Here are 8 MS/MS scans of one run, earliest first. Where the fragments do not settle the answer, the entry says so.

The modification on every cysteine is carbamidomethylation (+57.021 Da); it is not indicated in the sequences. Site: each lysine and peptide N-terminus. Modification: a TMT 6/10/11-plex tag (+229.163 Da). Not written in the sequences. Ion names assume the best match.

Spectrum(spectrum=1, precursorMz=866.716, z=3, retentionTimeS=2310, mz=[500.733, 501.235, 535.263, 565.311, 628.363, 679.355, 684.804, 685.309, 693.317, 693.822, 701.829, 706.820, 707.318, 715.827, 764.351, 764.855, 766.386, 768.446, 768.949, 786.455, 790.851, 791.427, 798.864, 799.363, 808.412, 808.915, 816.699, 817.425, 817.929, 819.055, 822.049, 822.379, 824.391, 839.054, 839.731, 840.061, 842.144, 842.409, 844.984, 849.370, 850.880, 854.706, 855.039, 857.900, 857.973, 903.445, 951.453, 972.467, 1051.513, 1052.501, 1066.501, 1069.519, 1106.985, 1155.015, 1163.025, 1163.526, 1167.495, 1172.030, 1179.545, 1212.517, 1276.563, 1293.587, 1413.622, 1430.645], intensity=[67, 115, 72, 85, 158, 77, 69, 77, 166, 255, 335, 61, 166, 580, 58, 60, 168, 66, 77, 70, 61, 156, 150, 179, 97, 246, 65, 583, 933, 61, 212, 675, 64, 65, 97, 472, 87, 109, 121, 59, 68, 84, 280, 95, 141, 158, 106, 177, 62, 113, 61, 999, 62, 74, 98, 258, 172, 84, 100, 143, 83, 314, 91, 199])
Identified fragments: 565.311 [y4], 679.355 [y5], 766.386 [y6], 903.445 [y7], 1167.495 [y9], 628.363 [b4], 791.427 [b5], 951.453 [b6], 1179.545 [b8], 1293.587 [b9], 1430.645 [b10], 715.827 [b10(2+)], 764.351 [b11(2+)], 972.467 [y8-H3PO4], 1069.519 [y9-H3PO4], 535.263 [y9-H3PO4(2+)], 1106.985 [y18-H3PO4(2+)], 1276.563 [b9-NH3], 1413.622 [b10-NH3], 706.820 [b10-H2O(2+)], 707.318 [b10-NH3(2+)], 798.864 [b12-H3PO4(2+)], 1163.025 [b18-H3PO4(2+)], 764.855 [b11(2+) iso1], 799.363 [b12-H3PO4(2+) iso1], 1163.526 [b18-H3PO4(2+) iso1]
Top candidate: GNNIYCNNNHPS[Phospho]HSNNYIR at M+1
Confidence: 99%
Other candidates: none found
PTMs: phosphorylation on S12; Chemical formula: C102[13C]4H159N35[15N]O37PS; Calculated mass: 2596.1230 Da; Cleavages seen: 11 of 18; Protein match: Protein transport protein SEC16, putative (PF3D7_1119900, Q8IIG8); Observed mass: 2597.126 Da (M+1 peak); Order not fixed by the main ion series: G1-I4, N16-R19

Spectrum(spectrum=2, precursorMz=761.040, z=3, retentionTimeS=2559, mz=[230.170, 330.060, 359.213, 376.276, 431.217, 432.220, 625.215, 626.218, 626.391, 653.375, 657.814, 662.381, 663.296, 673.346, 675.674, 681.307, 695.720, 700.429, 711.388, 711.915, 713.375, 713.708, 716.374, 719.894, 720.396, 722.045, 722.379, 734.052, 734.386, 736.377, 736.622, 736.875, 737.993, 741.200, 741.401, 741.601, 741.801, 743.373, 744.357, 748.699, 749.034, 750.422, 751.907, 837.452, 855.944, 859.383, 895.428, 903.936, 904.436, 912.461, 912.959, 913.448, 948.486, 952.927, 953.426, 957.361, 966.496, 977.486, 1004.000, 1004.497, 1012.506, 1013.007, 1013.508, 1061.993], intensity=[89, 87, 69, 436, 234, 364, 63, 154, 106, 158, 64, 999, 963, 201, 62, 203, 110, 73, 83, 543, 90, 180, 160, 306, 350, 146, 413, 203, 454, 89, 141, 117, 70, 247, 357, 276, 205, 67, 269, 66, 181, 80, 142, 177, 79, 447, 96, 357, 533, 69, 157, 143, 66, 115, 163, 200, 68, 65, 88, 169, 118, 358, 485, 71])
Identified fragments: 376.276 [y1], 750.422 [y5], 837.452 [y6], 966.496 [y7], 662.381 [y8(2+)], 719.894 [y9(2+)], 904.436 [y12(2+)], 359.213 [b1], 957.361 [b6], 657.814 [b7(2+)], 952.927 [b13(2+)], 948.486 [y7-H2O], 653.375 [y8-H2O(2+)], 711.388 [y9-NH3(2+)], 895.428 [y12-H2O(2+)], 912.461 [y13-H3PO4(2+)], 744.357 [b5-H3PO4], 859.383 [b6-H3PO4], 673.346 [b8-H3PO4(2+)], 903.936 [b13-H3PO4(2+)], 230.170 [intact tag], 720.396 [y9(2+) iso1], 912.959 [y13-H3PO4(2+) iso1], 953.426 [b13(2+) iso1]
Top candidate: ENGMT[Phospho]DKESGTTDK at M+1
Confidence: 99%
Other candidates: none found
PTMs: phosphorylation on T5; Chemical formula: C82[13C]12H158N20[15N]3O37PS; Calculated mass: 2279.0961 Da; Cleavages seen: 8 of 13; Protein match: Uncharacterized protein (PF3D7_1221900, Q8I5J4); Observed mass: 2280.098 Da (M+1 peak); Order not fixed by the main ion series: G3-T5, G10-D13

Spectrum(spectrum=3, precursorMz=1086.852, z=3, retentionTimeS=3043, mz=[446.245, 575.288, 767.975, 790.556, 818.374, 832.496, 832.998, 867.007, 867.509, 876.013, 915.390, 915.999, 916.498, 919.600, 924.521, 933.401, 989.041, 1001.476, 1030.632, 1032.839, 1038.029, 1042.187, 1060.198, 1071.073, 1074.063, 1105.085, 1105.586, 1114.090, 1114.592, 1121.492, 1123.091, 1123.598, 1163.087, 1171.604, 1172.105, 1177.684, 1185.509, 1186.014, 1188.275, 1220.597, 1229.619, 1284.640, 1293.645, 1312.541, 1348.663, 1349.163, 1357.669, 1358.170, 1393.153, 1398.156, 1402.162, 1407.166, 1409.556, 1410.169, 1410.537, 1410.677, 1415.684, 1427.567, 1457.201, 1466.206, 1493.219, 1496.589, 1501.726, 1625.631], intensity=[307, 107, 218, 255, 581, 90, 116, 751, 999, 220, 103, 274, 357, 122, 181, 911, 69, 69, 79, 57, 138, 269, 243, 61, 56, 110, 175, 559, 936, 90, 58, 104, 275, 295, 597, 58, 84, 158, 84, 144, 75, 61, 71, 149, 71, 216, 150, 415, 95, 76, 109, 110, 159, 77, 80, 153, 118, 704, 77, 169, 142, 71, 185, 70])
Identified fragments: 790.556 [y3], 919.600 [y4], 1177.684 [y6], 767.975 [y7(2+)], 832.496 [y8(2+)], 915.999 [y9(2+)], 1038.029 [y11(2+)], 1163.087 [y13(2+)], 1220.597 [y14(2+)], 446.245 [b2], 575.288 [b3], 818.374 [b5], 933.401 [b6], 1312.541 [b9], 1427.567 [b10], 1030.632 [y5-H2O], 867.007 [y9-H3PO4(2+)], 924.521 [y10-H3PO4(2+)], 989.041 [y11-H3PO4(2+)], 1114.090 [y13-H3PO4(2+)], 1171.604 [y14-H3PO4(2+)], 1357.669 [y17-H3PO4(2+)], 1398.156 [y17-NH3(2+)], 915.390 [b6-H2O], 1409.556 [b10-H2O], 1410.537 [b10-NH3], 1496.589 [b11-H3PO4], 1625.631 [b12-H3PO4], 1185.509 [b16-H3PO4(2+)], 832.998 [y8(2+) iso1], 867.509 [y9-H3PO4(2+) iso1], 916.498 [y9(2+) iso1], 1114.592 [y13-H3PO4(2+) iso1], 1172.105 [y14-H3PO4(2+) iso1], 1186.014 [b16-H3PO4(2+) iso1], 1358.170 [y17-H3PO4(2+) iso1]
Top candidate: TDEQDDSYEDS[Phospho]EKEEEGKK at M+1
Confidence: 99%
Other candidates: none found
PTMs: phosphorylation on S11; Chemical formula: C122[13C]16H218N27[15N]4O56P; Calculated mass: 3256.5319 Da; Cleavages seen: 12 of 18; Protein match: Rho GTPase-activating protein, putative (PF3D7_1007200, Q8IJX0); Observed mass: 3257.534 Da (M+1 peak); Order not fixed by the main ion series: T1-D2, Q4-D5, S7-Y8, G17-K19

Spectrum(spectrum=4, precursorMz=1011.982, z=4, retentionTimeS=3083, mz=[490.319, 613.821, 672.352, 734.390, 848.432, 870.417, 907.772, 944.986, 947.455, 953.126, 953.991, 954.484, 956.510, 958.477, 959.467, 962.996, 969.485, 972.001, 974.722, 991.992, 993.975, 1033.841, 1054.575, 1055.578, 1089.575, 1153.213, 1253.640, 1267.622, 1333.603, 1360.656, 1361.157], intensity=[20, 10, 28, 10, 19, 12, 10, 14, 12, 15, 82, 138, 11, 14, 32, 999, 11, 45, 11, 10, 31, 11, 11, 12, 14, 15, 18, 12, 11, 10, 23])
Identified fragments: 490.319 [y2], 734.390 [y4], 848.432 [y5], 1089.575 [y7], 613.821 [y8(2+)], 958.477 [y6-H2O], 959.467 [y6-NH3], 1267.622 [b19-H3PO4(2+)], 1360.656 [b21-H3PO4(2+)], 1361.157 [b21-H3PO4(2+) iso1]
Top candidate: NNLHNENAS[Phospho]NKLNENTGNDADHIQNEDNK at M+1
Confidence: 40%
Other candidates: NNLHNENASNKLNENT[Phospho]GNDADHIQNEDNK at M+1 [20%]
Observed mass: 4043.899 Da (M+1 peak)

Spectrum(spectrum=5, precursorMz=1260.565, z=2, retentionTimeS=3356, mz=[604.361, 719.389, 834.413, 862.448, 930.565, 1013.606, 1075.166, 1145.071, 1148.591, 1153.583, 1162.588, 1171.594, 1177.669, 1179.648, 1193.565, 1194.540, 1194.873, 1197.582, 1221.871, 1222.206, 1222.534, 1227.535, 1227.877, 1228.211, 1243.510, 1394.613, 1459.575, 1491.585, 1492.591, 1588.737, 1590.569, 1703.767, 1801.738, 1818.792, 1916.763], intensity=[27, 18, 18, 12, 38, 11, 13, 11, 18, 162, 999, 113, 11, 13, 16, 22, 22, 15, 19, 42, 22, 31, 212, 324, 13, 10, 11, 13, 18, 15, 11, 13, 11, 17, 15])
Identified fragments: 604.361 [y3], 719.389 [y4], 834.413 [y5], 930.565 [b4], 1491.585 [y10-H3PO4], 1013.606 [b5-H3PO4], 1492.591 [y10-H3PO4 iso1]
Top candidate: VEKDT[Phospho]YS[Phospho]EDDDNNK at M+1
Confidence: 65%
Other candidates: VEKDTY[Phospho]S[Phospho]EDDDNNK at M+1 [10%]; VEKDT[Phospho]Y[Phospho]SEDDDNNK at M+1 [10%]
Protein match: Histone deacetylase complex subunit SAP18, putative (PF3D7_0711400, Q8IBX6); Observed mass: 2519.115 Da (M+1 peak)

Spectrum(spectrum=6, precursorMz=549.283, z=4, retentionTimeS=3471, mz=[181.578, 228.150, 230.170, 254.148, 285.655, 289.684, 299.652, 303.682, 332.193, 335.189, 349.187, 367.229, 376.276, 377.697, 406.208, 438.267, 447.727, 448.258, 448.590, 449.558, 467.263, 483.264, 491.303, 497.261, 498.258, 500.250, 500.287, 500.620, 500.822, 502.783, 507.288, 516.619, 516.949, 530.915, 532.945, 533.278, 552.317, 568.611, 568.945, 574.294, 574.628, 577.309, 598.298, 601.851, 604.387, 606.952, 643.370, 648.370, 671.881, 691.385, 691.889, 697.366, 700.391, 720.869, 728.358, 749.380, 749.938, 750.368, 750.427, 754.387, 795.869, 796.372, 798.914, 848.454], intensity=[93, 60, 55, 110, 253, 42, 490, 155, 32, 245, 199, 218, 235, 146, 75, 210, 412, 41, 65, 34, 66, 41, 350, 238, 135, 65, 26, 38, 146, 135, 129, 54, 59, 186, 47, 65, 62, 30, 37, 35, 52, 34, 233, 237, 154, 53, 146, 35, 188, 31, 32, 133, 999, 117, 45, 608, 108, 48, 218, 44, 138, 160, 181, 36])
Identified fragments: 376.276 [y1], 491.303 [y2], 604.387 [y3], 848.454 [y5], 502.783 [y6(2+)], 552.317 [y7(2+)], 601.851 [y8(2+)], 720.869 [y10(2+)], 749.380 [y11(2+)], 798.914 [y12(2+)], 532.945 [y12(3+)], 367.229 [b1], 438.267 [b2], 598.298 [b3], 299.652 [b3(2+)], 697.366 [b4], 349.187 [b4(2+)], 754.387 [b5], 377.697 [b5(2+)], 406.208 [b6(2+)], 449.558 [b10(3+)], 795.869 [b12(2+)], 530.915 [b12(3+)], 568.611 [b13(3+)], 606.952 [b14(3+)], 643.370 [y9-H3PO4(2+)], 671.881 [y10-H3PO4(2+)], 700.391 [y11-H3PO4(2+)], 447.727 [b7-H3PO4(2+)], 497.261 [b8-H3PO4(2+)], 500.250 [int VRED], 230.170 [intact tag], 533.278 [y12(3+) iso1], 568.945 [b13(3+) iso1], 796.372 [b12(2+) iso1]
Top candidate: HACVGGT[Phospho]VVREDIDK
Confidence: 99%
Other candidates: none found
PTMs: phosphorylation on T7; Chemical formula: C84[13C]8H155N24[15N]2O31PS; Calculated mass: 2193.1019 Da; Cleavages seen: 13 of 14; Protein match: RNA helicase (PF3D7_1468700, Q8IKF0); Observed mass: 2193.103 Da; Order not fixed by the main ion series: E11-D12

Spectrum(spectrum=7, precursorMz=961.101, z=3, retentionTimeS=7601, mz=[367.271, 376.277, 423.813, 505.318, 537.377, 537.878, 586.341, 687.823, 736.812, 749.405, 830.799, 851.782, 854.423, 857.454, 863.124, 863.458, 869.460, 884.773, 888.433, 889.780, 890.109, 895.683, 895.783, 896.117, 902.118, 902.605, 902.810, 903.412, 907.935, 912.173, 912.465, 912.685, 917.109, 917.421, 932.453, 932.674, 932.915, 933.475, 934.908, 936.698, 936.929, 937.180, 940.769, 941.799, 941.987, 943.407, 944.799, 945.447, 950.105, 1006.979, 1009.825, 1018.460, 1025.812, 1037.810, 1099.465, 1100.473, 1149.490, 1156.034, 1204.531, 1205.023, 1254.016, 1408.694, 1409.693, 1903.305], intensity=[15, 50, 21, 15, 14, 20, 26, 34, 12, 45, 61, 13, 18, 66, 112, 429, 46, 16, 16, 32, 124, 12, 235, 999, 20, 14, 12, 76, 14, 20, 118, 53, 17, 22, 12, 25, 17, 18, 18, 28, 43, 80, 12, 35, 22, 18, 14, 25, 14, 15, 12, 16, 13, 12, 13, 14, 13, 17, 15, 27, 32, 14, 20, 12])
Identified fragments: 376.277 [y1], 367.271 [y2(2+)], 423.813 [y3(2+)], 537.377 [y5(2+)], 586.341 [b3], 749.405 [b4], 917.421 [y10-H2O(2+)], 1099.465 [b7-H3PO4], 1204.531 [b15-H3PO4(2+)], 1100.473 [b7-H3PO4 iso1], 1205.023 [b15-H3PO4(2+) iso1]
Top candidate: NIEYS[Phospho]NS[Phospho]S[Phospho]YNS[Phospho]NIIKK
Confidence: 50%
Other candidates: NIEYS[Phospho]NS[Phospho]SY[Phospho]NS[Phospho]NIIKK [10%]; NIEYSNS[Phospho]S[Phospho]Y[Phospho]NS[Phospho]NIIKK [10%]; NIEYS[Phospho]NS[Phospho]S[Phospho]Y[Phospho]NSNIIKK [10%]
Observed mass: 2880.281 Da

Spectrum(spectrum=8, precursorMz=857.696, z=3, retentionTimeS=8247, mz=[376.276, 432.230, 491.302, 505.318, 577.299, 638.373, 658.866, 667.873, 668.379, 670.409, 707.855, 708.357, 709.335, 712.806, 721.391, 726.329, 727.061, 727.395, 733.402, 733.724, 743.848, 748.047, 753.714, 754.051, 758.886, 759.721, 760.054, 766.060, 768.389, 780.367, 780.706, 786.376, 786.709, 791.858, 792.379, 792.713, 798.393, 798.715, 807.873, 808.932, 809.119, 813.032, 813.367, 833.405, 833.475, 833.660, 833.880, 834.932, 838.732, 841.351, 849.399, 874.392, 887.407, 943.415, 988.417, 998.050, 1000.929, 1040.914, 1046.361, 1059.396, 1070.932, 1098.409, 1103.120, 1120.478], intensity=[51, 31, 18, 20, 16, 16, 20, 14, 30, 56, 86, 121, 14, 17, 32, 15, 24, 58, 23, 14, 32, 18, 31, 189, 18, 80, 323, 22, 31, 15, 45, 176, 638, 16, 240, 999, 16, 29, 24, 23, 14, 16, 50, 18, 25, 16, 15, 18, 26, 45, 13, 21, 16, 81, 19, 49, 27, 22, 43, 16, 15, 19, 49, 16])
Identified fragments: 376.276 [y1], 491.302 [y2], 638.373 [y3], 1059.396 [y6], 432.230 [b2], 726.329 [b4], 841.351 [b5], 988.417 [b6], 1098.409 [b13(2+)], 874.392 [y5-H3PO4], 707.855 [b8-H3PO4(2+)], 708.357 [b8-H3PO4(2+) iso1]
Top candidate: SDLT[Phospho]DFS[Phospho]KSS[Phospho]S[Phospho]FDK
Confidence: 40%
Other candidates: SDLT[Phospho]DFS[Phospho]KS[Phospho]SS[Phospho]FDK [15%]; SDLT[Phospho]DFS[Phospho]KS[Phospho]S[Phospho]SFDK [15%]; SDLT[Phospho]DFSKS[Phospho]S[Phospho]S[Phospho]FDK [5%]
Observed mass: 2570.066 Da

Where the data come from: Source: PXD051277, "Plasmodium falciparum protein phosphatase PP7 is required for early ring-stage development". The specimen is from Plasmodium falciparum 3D7. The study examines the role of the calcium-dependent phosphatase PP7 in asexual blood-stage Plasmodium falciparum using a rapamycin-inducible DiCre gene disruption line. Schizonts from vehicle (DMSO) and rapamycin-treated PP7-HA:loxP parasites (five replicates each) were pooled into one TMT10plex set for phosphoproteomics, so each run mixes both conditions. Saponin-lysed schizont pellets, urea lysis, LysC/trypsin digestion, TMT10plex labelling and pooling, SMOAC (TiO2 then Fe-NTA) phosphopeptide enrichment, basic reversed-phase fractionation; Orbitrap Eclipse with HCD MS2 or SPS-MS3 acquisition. Conditions of this sample: strain: 3D7 DiCre PP7-HA:loxP; material: schizonts (saponin-lysed parasite pellet); medium: RPMI 1640 with Albumax II in human erythrocytes; extract: SMOAC phosphopeptide enrichment, basic reversed-phase fractionation; tmt channels: vehicle (DMSO) vs rapamycin-induced PP7 disruption, 5 each; fraction: fraction 4. The peptides come from proteins digested with trypsin. Instrument: Orbitrap Eclipse, CID.